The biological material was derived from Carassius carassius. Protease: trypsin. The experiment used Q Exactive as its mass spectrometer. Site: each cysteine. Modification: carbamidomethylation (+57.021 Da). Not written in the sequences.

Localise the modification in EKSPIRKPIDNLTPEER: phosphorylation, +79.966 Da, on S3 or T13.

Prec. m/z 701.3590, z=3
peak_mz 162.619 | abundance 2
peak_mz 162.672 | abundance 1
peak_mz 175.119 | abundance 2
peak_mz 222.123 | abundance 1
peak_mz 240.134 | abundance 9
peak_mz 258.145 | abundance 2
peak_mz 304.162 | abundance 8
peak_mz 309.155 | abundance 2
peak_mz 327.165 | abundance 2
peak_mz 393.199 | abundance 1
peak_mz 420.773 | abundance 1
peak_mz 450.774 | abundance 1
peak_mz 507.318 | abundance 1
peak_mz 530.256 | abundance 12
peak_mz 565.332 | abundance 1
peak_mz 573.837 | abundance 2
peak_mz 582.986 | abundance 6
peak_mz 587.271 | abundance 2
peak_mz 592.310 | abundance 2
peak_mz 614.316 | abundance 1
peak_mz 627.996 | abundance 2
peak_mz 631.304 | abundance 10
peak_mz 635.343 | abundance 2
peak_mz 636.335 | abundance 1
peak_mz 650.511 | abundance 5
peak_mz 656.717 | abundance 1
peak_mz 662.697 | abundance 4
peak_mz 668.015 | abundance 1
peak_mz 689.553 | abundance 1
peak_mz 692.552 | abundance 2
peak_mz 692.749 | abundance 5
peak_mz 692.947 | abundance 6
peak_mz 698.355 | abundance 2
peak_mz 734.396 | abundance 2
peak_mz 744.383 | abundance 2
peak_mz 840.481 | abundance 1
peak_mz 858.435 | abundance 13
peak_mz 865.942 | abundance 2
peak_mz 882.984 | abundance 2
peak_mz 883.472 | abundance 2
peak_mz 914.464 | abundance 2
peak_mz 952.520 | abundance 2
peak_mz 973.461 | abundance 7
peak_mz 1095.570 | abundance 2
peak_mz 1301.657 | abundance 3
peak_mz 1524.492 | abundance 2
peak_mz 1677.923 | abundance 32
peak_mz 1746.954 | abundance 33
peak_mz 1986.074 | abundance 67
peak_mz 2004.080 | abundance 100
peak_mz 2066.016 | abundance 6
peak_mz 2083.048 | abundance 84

S3, not T13, is consistent with y5 at 631.304, y7 at 858.435 and y14 at 1677.923. S3 bears the modification, and the peptide is EKS(+79.97)PIRKPIDNLTPEER.

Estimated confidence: 0.99
Fragment ions: 175.119: y1 +R; 304.162: y2 +E; 530.256: y4 +PE; 631.304: y5 +T; 744.383: y6 +L; 858.435: y7 +N; 973.461: y8 +D; 592.310: y10++ +PI; 734.396: y12++ +RK; 1677.923: y14 +PI; 258.145: b2 +EK; 1746.954: y15-H3PO4; 914.464: y15-NH3++; 240.134: b2-H2O; 327.165: b3-H3PO4; 573.837: b10-H3PO4++; 614.316: b10-NH3++